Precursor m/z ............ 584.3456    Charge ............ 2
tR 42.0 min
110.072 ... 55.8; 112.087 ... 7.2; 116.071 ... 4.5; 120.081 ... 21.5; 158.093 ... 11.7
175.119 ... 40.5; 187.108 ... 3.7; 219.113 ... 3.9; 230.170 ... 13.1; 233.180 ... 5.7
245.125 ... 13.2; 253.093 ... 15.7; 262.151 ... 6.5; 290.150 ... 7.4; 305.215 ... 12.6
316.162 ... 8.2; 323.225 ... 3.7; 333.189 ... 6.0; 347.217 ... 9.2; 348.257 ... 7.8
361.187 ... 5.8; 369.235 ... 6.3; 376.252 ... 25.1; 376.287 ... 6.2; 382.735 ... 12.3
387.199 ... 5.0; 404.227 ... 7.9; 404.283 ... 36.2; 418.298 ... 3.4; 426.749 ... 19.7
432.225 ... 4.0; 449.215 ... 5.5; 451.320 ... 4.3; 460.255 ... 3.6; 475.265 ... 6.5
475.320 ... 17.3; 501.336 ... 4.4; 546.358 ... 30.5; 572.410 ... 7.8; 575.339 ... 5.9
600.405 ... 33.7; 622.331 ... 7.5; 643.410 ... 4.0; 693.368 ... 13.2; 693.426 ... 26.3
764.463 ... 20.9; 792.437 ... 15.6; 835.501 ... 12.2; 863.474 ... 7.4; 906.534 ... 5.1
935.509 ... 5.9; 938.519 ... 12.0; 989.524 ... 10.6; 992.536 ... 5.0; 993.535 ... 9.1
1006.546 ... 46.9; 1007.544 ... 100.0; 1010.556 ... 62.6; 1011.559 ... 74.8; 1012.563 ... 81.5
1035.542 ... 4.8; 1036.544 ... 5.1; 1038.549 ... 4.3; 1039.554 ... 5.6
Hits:
* [TMTpro]-AVAFAAASR - 99%
Theoretical neutral mass: 1166.6732 Da
Mass error: +2.9 ppm
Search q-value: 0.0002
Source protein: Macoilin (MACO1, Q8N5G2)
Location: 491-499
Measured neutral mass: 1166.677 Da
Stretches of unproven order: none
Peaks accounted for: 112.087 (Imm-R-NH3), 120.081 (Imm-F), 158.093 (y1-NH3), 175.119 (y1), 245.125 (y2-NH3), 262.151 (y2), 290.150 (int(AFA)), 305.215 (whole tag), 316.162 (y3-NH3), 333.189 (y3), 348.257 (a1), 361.187 (int(AFAA)), 376.252 (b1), 387.199 (y4-NH3), 404.227 (y4), 475.265 (y5), 475.320 (b2), 546.358 (b3), 575.339 (precursor-H2O++), 622.331 (y6), 693.368 (y7), 693.426 (b4), 764.463 (b5), 792.437 (y8), 835.501 (b6), 906.534 (b7)

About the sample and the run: Conditions of this sample: organism: Homo sapiens; influenza A virus; strain: A549; material: cells; fraction: F14. The peptides result from digestion with trypsin. Which fragmentation method? HCD.